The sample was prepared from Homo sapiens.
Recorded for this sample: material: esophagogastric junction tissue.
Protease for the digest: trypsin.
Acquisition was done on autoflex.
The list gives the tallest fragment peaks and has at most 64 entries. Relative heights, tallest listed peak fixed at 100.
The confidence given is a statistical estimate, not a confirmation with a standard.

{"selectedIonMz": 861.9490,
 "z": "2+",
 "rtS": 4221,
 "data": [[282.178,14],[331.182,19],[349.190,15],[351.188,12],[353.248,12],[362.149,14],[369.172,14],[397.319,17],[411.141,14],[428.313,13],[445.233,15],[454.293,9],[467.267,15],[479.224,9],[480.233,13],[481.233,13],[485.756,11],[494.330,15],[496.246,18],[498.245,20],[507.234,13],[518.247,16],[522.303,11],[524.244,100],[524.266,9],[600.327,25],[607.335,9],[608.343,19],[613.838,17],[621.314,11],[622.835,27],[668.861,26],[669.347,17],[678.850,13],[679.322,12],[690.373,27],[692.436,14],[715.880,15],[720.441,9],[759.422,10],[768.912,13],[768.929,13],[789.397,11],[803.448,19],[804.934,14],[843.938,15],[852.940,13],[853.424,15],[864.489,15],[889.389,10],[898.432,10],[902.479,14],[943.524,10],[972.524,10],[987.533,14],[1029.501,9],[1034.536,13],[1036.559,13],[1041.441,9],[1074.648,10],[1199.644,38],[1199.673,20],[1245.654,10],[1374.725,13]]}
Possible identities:
1. N(+0.98)ATVHPGLELPLMMAK, probability 0.75
Observed mass: 1721.883 Da
Marked peaks:
331.182  y3-H2O
349.190  y3
369.172  b4-H2O
480.233  y4
524.244  b5
600.327  y11 2+
668.861  y12 2+
678.850  b13-H2O 2+
690.373  y6
768.912  y14 2+
803.448  y7
852.940  precursor-H2O 2+
853.424  precursor-NH3 2+
1199.644  y11
1374.725  b13